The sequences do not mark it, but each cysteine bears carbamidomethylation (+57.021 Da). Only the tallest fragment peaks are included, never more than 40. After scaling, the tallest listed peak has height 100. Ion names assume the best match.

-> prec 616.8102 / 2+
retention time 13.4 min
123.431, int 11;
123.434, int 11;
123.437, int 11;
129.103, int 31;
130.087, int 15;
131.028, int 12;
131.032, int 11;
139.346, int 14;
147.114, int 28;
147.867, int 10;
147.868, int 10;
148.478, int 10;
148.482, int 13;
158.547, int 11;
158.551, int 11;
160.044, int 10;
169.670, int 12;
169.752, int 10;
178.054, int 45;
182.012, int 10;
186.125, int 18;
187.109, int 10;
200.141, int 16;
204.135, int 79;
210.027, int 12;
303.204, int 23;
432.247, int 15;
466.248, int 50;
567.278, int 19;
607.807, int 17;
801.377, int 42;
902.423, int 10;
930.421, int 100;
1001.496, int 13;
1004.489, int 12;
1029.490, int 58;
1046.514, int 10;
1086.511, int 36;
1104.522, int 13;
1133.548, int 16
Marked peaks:
mz,ion
147.114,y1
204.135,y2
303.204,y3
432.247,y4
466.248,y8^2
1046.514,y9
1133.548,y10
567.278,y10^2
187.109,b2
801.377,b7
930.421,b8
1029.490,b9
1086.511,b10
129.103,y1-18
130.087,y1-17
186.125,y2-18
902.423,a8
1001.496,a9
607.807,precursor-18^2
First choice: VSDERVDEVGK
P(correct): 99%
Explained intensity: 68% | Bonds covered: 7 of 10 | Protein: siroheme decarboxylase (nirH/nirL, Q1PXI1) | Protein positions: 78-88

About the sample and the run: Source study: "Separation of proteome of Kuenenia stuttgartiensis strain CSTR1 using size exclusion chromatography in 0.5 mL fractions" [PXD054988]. Organism: Candidatus Kuenenia stuttgartensis. The sample: run type: fraction series; strain: CSTR1; material: cell extract; extract: size exclusion fraction F18 (0.5 mL); fraction: F18. The enzyme used for digestion was trypsin. Setup: Orbitrap Fusion, HCD.